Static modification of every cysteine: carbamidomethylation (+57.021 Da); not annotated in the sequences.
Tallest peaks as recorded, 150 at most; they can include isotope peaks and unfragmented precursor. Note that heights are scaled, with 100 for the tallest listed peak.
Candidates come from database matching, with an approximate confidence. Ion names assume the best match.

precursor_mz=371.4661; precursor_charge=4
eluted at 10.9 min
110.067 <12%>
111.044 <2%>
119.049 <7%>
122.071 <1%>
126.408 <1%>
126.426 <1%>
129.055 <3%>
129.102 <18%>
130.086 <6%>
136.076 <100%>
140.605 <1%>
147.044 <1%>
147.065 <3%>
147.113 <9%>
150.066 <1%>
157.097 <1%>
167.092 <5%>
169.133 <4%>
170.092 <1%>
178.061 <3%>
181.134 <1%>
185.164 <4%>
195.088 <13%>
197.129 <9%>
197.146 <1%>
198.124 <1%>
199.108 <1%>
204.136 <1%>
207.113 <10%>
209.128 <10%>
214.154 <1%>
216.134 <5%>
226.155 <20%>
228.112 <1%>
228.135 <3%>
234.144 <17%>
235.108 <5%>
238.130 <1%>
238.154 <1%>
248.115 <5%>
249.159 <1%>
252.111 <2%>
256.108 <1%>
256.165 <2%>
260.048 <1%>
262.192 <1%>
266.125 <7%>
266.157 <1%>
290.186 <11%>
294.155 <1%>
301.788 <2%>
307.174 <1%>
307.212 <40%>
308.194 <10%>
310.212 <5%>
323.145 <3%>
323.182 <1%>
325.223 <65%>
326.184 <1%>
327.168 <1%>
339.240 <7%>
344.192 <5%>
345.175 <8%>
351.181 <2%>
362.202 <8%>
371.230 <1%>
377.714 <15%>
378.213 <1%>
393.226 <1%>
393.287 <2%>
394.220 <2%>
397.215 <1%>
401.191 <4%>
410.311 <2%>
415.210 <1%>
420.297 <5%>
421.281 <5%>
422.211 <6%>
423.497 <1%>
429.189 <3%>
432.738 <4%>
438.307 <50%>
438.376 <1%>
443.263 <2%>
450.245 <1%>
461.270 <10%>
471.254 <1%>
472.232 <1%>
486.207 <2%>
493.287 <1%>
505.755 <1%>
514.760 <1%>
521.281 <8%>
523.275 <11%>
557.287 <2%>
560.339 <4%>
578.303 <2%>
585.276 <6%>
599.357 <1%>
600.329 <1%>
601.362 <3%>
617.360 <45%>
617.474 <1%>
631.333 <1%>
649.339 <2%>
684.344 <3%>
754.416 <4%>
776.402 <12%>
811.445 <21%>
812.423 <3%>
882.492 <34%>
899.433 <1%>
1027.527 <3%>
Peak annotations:
- 147.113: y1 +K
- 234.144: y2 +S
- 362.202: y3 +Q
- 461.270: y4 +V
- 560.339: y5 +V
- 617.360: y6 +G
- 754.416: y7 +H
- 377.714: y7++
- 811.445: y8 +G
- 523.275: y10++ +YA
- 226.155: b2 +KP
- 325.223: b3 +V
- 438.307: b4 +I
- 601.362: b5 +Y
- 129.102: y1-H2O
- 130.086: y1-NH3
- 216.134: y2-H2O
- 344.192: y3-H2O
- 345.175: y3-NH3
- 443.263: y4-H2O
- 599.357: y6-H2O
- 600.329: y6-NH3
- 397.215: y8-H2O++
- 432.738: y9-H2O++
- 1027.527: y10-H2O
- 514.760: y10-NH3++
- 209.128: b2-NH3
- 307.212: b3-H2O
- 308.194: b3-NH3
- 420.297: b4-H2O
- 421.281: b4-NH3
- 410.311: a4
- 157.097: int GV
- 167.092: int GH-CO
- 169.133: int PV-CO
- 195.088: int GH
- 197.129: int PV
- 207.113: int YA-CO
- 228.135: int VQ
- 235.108: int YA
- 252.111: int GHG
- 256.165: int GVV
- 266.125: int AGH
- 294.155: int HGV
- 310.212: int PVI
- 323.145: int AGHG
- 393.226: int HGVV
- 429.189: int YAGH
- 136.076: Y immonium
- 378.213: y7++ isotope
Top hit: KPVIYAGHGVVQSK
Match probability: 0.99
Not ruled out: none
Modified residues: none | Elemental formula: C68H111N19O18 | Calculated mass: 1481.8354 Da | Error: -0.1 ppm | Share of listed intensity explained: 76% | Backbone bonds with an ion: 12 of 13 | Protein match: Acetolactate synthase (SMACR_01814, A0A8S9A3I5) | Protein's organism: Sordaria macrospora

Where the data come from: Sample from Sordaria macrospora. Recorded for this sample: strain: R19027 (wild type); genotype: wild type; genome: PRJNA391581; material: mycelium; time: 7 days; medium: BMM liquid medium; method: trypsin digestion, pH 8. For digestion, trypsin was used.